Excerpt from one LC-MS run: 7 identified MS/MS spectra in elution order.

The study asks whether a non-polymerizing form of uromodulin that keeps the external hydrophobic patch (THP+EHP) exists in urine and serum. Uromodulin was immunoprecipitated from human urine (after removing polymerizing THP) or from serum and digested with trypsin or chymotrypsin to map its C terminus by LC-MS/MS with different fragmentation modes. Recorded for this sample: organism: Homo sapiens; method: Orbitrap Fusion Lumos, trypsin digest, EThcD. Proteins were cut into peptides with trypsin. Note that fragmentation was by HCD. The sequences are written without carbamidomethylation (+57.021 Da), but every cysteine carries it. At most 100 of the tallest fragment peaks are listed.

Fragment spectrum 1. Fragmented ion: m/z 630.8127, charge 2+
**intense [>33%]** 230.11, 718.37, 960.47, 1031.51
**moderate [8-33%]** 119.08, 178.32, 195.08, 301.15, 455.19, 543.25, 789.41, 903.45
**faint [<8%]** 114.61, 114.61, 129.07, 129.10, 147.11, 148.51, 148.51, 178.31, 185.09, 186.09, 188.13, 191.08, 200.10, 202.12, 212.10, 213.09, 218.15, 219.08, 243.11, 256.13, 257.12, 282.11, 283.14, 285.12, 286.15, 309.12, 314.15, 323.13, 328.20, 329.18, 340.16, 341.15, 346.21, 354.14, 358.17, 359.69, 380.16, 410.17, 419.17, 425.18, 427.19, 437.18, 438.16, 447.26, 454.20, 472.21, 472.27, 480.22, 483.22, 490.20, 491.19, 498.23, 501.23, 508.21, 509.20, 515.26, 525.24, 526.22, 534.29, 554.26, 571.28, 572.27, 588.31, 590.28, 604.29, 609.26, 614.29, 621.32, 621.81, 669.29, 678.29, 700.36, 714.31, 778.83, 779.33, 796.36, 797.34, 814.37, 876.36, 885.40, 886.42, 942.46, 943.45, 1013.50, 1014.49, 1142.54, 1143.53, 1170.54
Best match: TQAGNAPSSTQAK
Estimated confidence: 99%
Annotation: 718.37: y(7) | 1031.51: y(11) | 230.11: b(2) | 960.47: y(10) | 789.41: y(8) | 301.15: b(3) | 903.45: y(9) | 455.19: b(5)-NH3 | 543.25: b(6) | 534.29: y(5) | 1014.49: y(11)-NH3 | 212.10: b(2)-H2O | 447.26: y(4) | 572.27: PSSTQA internal | 329.18: y(3)-NH3 | 571.28: y(12)-H2O(2+) | 202.12: a(2) | 943.45: y(10)-NH3 | 314.15: AGNA internal | 501.23: PSSTQ internal | 621.32: y(6) | 526.22: b(6)-NH3 | 243.11: AGN internal | 346.21: y(3) | 147.11: y(1) | 700.36: y(7)-H2O | 218.15: y(2) | 525.24: b(6)-H2O | 283.14: b(3)-H2O | 1142.54: y(12)-NH3 | 186.09: NA internal | 621.81: precursor-H2O(2+) | 814.37: b(9) | 472.21: b(5) | 454.20: b(5)-H2O | 129.10: y(1)-H2O | 1013.50: y(11)-H2O | 886.42: y(9)-NH3 | 213.09: b(2)-NH3 | 359.69: y(7)(2+) | 942.46: y(10)-H2O | 797.34: b(9)-NH3 | 796.36: b(9)-H2O | 129.07: AG internal | 328.20: y(3)-H2O | 256.13: APS internal | 185.09: PS internal | 515.26: a(6) | 358.17: b(4) | 257.12: QAG internal | 341.15: b(4)-NH3 | 340.16: b(4)-H2O | 200.10: QA internal

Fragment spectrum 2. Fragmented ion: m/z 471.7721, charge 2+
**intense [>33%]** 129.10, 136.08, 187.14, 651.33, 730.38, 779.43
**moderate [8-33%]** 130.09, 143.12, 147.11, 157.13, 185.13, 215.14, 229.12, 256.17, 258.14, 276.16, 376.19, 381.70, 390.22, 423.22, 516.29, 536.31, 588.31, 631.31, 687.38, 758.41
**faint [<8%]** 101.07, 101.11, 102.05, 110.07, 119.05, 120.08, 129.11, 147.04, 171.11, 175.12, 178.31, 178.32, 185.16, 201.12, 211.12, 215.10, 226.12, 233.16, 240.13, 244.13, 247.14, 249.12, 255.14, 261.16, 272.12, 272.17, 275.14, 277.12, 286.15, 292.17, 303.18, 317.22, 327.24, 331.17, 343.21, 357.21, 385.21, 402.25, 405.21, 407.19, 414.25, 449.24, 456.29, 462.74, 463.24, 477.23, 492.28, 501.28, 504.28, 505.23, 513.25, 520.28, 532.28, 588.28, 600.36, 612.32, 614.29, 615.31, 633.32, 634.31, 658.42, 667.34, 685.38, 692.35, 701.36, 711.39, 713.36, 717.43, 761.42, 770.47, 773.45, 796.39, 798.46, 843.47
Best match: ALAVSSAAPR
Estimated confidence: 90%
Annotation: 588.31: y(6) | 758.41: y(8) | 185.13: b(2) | 157.13: a(2) | 687.38: y(7) | 256.17: b(3) | 501.28: y(5) | 175.12: y(1) | 255.14: y(2)-NH3 | 414.25: y(4) | 272.17: y(2) | 343.21: y(3)
Further peaks fit a co-eluting peptide: YKDLFEK (2+), giving 147.11: y(1) | 276.16: y(2) | 292.17: b(2) | 407.19: b(3) | 423.22: y(3) | 520.28: b(4) | 536.31: y(4) | 651.33: y(5) | 667.34: b(5) | 779.43: y(6) | 796.39: b(6)

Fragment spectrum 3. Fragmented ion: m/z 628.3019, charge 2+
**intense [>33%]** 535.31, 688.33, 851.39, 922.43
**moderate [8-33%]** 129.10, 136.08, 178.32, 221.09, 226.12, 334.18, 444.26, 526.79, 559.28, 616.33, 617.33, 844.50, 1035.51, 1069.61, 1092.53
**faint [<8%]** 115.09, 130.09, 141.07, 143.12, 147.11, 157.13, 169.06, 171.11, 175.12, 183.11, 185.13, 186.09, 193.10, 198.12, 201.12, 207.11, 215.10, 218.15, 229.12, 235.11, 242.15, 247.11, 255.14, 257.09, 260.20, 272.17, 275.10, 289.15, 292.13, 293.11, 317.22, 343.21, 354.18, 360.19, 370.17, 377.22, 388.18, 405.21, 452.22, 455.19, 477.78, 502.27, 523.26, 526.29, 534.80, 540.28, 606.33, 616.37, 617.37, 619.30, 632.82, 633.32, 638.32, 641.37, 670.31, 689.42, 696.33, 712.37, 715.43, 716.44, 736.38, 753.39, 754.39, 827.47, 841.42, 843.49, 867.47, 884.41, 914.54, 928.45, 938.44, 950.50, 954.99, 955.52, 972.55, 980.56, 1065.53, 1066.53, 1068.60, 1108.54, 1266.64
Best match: YGLAYEDTAPR
Estimated confidence: 99%
Annotation: 851.39: y(7) | 922.43: y(8) | 688.33: y(6) | 221.09: b(2) | 334.18: b(3) | 136.08: immonium Y | 444.26: y(4) | 1092.53: y(10) | 559.28: y(5) | 1035.51: y(9) | 157.13: LA-CO internal | 272.17: y(2) | 405.21: b(4) | 377.22: a(4) | 242.15: GLA internal | 255.14: y(2)-NH3 | 343.21: y(3) | 185.13: LA internal | 175.12: y(1) | 193.10: a(2) | 207.11: AY-CO internal | 235.11: AY internal | 670.31: y(6)-H2O | 171.11: GL internal | 143.12: GL-CO internal | 619.30: precursor-H2O(2+) | 293.11: YE internal
Further peaks fit a co-eluting peptide: ANPQQVNELLK (2+), giving 147.11: y(1) | 186.09: b(2) | 260.20: y(2) | 616.37: y(5) | 638.32: b(6) | 715.43: y(6) | 843.49: y(7) | 1068.60: y(9)

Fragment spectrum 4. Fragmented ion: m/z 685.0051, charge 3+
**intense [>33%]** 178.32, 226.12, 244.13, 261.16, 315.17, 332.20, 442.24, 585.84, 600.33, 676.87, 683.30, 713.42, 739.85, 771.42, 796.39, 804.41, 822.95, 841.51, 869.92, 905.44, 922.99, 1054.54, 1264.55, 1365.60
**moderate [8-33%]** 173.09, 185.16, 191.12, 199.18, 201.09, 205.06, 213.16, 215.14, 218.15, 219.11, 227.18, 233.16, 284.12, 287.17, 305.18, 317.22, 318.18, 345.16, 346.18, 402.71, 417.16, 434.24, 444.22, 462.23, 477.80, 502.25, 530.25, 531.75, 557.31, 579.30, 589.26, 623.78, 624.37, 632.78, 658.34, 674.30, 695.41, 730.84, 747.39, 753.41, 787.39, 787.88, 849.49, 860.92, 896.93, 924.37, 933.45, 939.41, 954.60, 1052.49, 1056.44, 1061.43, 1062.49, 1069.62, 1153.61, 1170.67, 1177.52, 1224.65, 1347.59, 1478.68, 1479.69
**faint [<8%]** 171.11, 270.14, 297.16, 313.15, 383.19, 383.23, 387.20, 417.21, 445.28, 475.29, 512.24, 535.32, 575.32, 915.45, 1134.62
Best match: GSVAFLITSDEEGPAHHGTK
Estimated confidence: 99%
Annotation: 739.85: y(14)(2+) | 226.12: b(3)-H2O | 683.30: y(13)(2+) | 1365.60: y(13) | 796.39: y(15)(2+) | 804.41: y(8) | 869.92: y(16)(2+) | 1264.55: y(12) | 905.44: y(17)(2+) | 244.13: b(3) | 315.17: b(4) | 261.16: FL internal | 332.20: AFL internal | 442.24: y(4) | 1062.49: y(10) | 632.78: y(12)(2+) | 305.18: y(3) | 747.39: y(7) | 219.11: AF internal | 933.45: y(9) | 674.30: y(13)-H2O(2+) | 1177.52: y(11) | 579.30: y(5) | 233.16: FL-CO internal | 1479.69: y(14) isotope | 1478.68: y(14) | 444.22: b(5)-H2O | 199.18: LI-CO internal | 557.31: b(6)-H2O | 860.92: y(16)-H2O(2+) | 215.14: IT internal | 1347.59: y(13)-H2O | 191.12: AF-CO internal | 730.84: y(14)-H2O(2+) | 227.18: LI internal | 531.75: y(10)(2+) | 462.23: b(5) | 287.17: y(3)-H2O | 896.93: y(17)-NH3(2+) | 589.26: y(11)(2+) | 284.12: EGP internal | 434.24: a(5) | 623.78: y(12)-H2O(2+) | 787.39: y(8)-NH3 | 318.18: VAF internal | 402.71: y(8)(2+) | 575.32: b(6) | 915.45: y(9)-H2O | 171.11: VA internal | 445.28: AFLI internal | 297.16: b(4)-H2O | 475.29: FLIT internal
Further peaks fit a co-eluting peptide: AETDLKLPADVAK (2+), giving 201.09: b(2) | 218.15: y(2) | 317.22: y(3) | 417.16: b(4) | 530.25: b(5) | 600.33: y(6) | 658.34: b(6) | 713.42: y(7) | 771.42: b(7) | 841.51: y(8) | 954.60: y(9) | 1054.54: b(10) | 1069.62: y(10) | 1153.61: b(11) | 1170.67: y(11) | 1224.65: b(12)

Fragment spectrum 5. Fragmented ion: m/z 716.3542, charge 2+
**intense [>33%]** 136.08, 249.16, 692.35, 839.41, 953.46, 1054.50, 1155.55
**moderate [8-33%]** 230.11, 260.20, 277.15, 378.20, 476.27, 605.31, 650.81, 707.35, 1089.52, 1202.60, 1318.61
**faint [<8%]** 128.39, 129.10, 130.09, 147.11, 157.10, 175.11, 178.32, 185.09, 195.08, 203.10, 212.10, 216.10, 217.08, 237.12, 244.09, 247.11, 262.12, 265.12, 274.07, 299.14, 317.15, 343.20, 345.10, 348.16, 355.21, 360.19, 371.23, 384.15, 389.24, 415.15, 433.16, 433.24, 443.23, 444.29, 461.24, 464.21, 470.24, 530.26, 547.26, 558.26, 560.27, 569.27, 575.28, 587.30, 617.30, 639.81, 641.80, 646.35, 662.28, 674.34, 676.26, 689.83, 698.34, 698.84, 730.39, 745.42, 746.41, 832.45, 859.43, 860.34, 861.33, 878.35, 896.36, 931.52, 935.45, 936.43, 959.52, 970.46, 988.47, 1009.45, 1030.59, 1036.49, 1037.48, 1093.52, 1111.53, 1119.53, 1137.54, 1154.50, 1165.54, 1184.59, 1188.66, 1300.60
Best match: LYTTNFSESELK
Estimated confidence: 99%
Annotation: 1155.55: y(10) | 249.16: a(2) | 136.08: immonium Y | 1054.50: y(9) | 953.46: y(8) | 692.35: y(6) | 839.41: y(7) | 277.15: b(2) | 476.27: y(4) | 260.20: y(2) | 1318.61: y(11) | 605.31: y(5) | 378.20: b(3) | 650.81: y(11)-H2O(2+) | 707.35: precursor-H2O(2+) | 147.11: y(1) | 1137.54: y(10)-H2O | 265.12: YT internal | 185.09: TT-H2O internal | 203.10: TT internal | 936.43: y(8)-NH3 | 175.11: TT-CO internal | 130.09: y(1)-NH3 | 129.10: y(1)-H2O | 461.24: b(4)-H2O | 569.27: y(10)-H2O(2+) | 216.10: TN internal | 360.19: b(3)-H2O | 1036.49: y(9)-H2O | 237.12: YT-CO internal | 389.24: y(3) | 1037.48: y(9)-NH3 | 464.21: TTNF internal | 317.15: TTN internal | 1300.60: y(11)-H2O | 299.14: TTN-H2O internal | 674.34: y(6)-H2O | 371.23: y(3)-H2O | 262.12: NF internal | 587.30: y(5)-H2O | 433.16: SESE internal | 217.08: SE internal | 935.45: y(8)-H2O | 575.28: b(5)-H2O | 247.11: YT-H2O internal | 1154.50: b(10)-H2O
Further peaks fit a co-eluting peptide: TQLTEEIFDHAK (2+), giving 230.11: b(2) | 343.20: b(3) | 355.21: y(3) | 470.24: y(4) | 617.30: y(5) | 730.39: y(6) | 859.43: y(7) | 988.47: y(8) | 1089.52: y(9) | 1202.60: y(10)

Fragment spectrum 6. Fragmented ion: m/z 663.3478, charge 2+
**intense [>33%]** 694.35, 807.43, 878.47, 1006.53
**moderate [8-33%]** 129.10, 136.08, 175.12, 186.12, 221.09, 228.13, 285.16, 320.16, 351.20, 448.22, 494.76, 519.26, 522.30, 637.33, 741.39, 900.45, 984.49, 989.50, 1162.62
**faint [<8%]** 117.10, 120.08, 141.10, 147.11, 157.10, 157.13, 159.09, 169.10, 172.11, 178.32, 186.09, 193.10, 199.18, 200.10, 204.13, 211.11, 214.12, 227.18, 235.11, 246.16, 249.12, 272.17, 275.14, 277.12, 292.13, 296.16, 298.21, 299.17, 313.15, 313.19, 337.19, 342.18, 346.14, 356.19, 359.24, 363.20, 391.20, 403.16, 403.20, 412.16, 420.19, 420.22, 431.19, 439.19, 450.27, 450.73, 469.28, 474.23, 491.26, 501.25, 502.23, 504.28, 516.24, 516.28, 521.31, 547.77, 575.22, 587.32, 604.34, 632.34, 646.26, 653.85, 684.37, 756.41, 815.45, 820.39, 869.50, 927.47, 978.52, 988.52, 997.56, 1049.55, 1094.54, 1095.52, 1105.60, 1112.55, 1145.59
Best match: YGVQALGDYLAR
Estimated confidence: 99%
Annotation: 878.47: y(8) | 694.35: y(6) | 807.43: y(7) | 1006.53: y(9) | 221.09: b(2) | 522.30: y(4) | 136.08: immonium Y | 989.50: y(9)-NH3 | 494.76: y(9)-H2O(2+) | 320.16: b(3) | 1162.62: y(11) | 228.13: VQ internal | 637.33: y(5) | 129.10: GV-CO internal | 175.12: y(1) | 519.26: b(5) | 285.16: GVQ internal | 448.22: b(4) | 356.19: GVQA internal | 988.52: y(9)-H2O | 246.16: y(2) | 200.10: QA internal | 359.24: y(3) | 299.17: VQA internal | 1105.60: y(10) | 157.10: GV internal | 313.19: QAL internal | 491.26: a(5) | 193.10: a(2) | 431.19: b(4)-NH3 | 1145.59: y(11)-NH3 | 420.22: a(4) | 604.34: a(6) | 172.11: QA-CO internal | 502.23: b(5)-NH3 | 632.34: b(6) | 501.25: b(5)-H2O

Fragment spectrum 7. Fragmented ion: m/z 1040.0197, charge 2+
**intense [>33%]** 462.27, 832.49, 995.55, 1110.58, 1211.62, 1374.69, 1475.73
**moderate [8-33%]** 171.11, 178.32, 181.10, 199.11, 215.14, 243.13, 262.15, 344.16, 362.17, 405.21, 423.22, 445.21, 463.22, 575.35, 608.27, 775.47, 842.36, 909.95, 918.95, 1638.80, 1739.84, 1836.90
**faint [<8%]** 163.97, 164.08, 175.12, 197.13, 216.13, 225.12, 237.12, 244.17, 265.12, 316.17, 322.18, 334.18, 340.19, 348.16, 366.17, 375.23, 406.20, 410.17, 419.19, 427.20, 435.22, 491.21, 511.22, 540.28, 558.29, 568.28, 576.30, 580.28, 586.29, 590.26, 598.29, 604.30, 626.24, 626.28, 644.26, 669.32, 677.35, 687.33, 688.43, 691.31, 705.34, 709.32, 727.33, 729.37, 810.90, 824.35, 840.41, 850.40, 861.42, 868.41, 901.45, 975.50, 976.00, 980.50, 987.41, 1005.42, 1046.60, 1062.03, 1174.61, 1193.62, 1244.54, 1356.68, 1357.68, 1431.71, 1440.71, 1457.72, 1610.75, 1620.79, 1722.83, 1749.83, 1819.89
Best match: ELPTYTYTDYGSLISLSR
Estimated confidence: 99%
Annotation: 1211.62: y(11) | 1475.73: y(13) | 1374.69: y(12) | 995.55: y(9) | 832.49: y(8) | 1110.58: y(10) | 462.27: y(4) | 1638.80: y(14) | 918.95: y(16)(2+) | 344.16: PTY-H2O internal | 199.11: PT internal | 181.10: PT-H2O internal | 463.22: PTYT internal | 215.14: a(2) | 1836.90: y(16) | 909.95: y(16)-H2O(2+) | 1739.84: y(15) | 171.11: PT-CO internal | 362.17: PTY internal | 575.35: y(5) | 775.47: y(7) | 243.13: b(2) | 423.22: b(4)-H2O | 262.15: y(2) | 688.43: y(6) | 1457.72: y(13)-H2O | 175.12: y(1) | 265.12: TY internal | 687.33: b(6)-H2O | 586.29: b(5)-H2O | 237.12: TY-CO internal | 626.28: PTYTY internal | 375.23: y(3) | 1357.68: y(12)-H2O isotope | 976.00: y(17)(2+) isotope | 705.34: b(6) | 1356.68: y(12)-H2O | 1193.62: y(11)-H2O | 727.33: PTYTYT internal | 225.12: b(2)-H2O | 604.30: b(5) | 1722.83: y(15)-NH3 | 810.90: y(14)-H2O(2+) | 1620.79: y(14)-H2O | 868.41: b(7) | 348.16: TYT-H2O internal | 576.30: a(5) | 322.18: b(3)-H2O | 340.19: b(3) | 729.37: y(13)-H2O(2+) | 840.41: a(7) | 975.50: y(17)(2+) | 366.17: TYT internal | 861.42: y(15)-H2O(2+) | 850.40: b(7)-H2O | 677.35: a(6) | 1819.89: y(16)-NH3